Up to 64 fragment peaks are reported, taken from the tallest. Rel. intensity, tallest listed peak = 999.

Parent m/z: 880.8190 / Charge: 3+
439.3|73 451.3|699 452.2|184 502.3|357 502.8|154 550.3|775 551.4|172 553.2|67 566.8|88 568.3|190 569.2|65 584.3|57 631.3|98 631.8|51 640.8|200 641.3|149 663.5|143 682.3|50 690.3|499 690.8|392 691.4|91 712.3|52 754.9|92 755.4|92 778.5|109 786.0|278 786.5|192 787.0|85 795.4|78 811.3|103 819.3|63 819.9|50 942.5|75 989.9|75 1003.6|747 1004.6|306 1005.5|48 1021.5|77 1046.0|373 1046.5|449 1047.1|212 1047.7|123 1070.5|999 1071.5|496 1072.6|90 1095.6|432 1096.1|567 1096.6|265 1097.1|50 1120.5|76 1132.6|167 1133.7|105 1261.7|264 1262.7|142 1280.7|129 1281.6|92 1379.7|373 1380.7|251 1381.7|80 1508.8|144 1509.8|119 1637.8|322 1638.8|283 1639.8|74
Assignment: (+304.21)-VFDEFQPLVEEPQN(+0.98)LVK(+304.21), 95%; or (+304.21)-VFDEFQPLVEEPQ(+0.98)NLVK(+304.21), 5%
Calculated monoisotopic mass: 2639.4344 Da
Explained intensity: 69%
Bonds covered: 12 of 16
Residues the ladder does not order: V1-E4, P12-Q13
Peaks accounted for, taking the likeliest candidate:
m/z 451.3: y1
m/z 452.2: y1+i
m/z 502.3: y6^2
m/z 550.3: y2
m/z 566.8: y7^2
m/z 584.3: b7^2
m/z 631.3: y8^2
m/z 640.8: b8^2
m/z 663.5: y3
m/z 690.3: b9^2
m/z 754.9: b10^2
m/z 778.5: y4
m/z 786.0: y11^2
m/z 795.4: b4
m/z 819.3: b11^2
m/z 942.5: b5
m/z 989.9: b14^2
m/z 1003.6: y6
m/z 1004.6: y6+i
m/z 1046.5: b15^2
m/z 1070.5: b6
m/z 1071.5: b6+i
m/z 1095.6: b16^2
m/z 1132.6: y7
m/z 1133.7: y7+i
m/z 1261.7: y8
m/z 1280.7: b8
m/z 1281.6: b8+i
m/z 1379.7: b9
m/z 1380.7: b9+i
m/z 1508.8: b10
m/z 1509.8: b10+i
m/z 1637.8: b11
m/z 1638.8: b11+i

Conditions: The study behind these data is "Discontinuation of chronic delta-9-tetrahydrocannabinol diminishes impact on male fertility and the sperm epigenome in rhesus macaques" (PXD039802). The sample was obtained from Macaca mulatta. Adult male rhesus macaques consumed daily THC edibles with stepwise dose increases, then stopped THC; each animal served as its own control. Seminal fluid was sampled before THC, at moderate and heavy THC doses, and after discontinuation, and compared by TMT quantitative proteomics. Sample details: run type: fraction series; material: seminal fluid; mixed conditions: pre-THC, moderate THC, heavy THC and post-discontinuation samples plus pooled reference. The digest was prepared with trypsin. MS instrument: Orbitrap Fusion. Expect fragment mass errors of up to 0.5 m/z.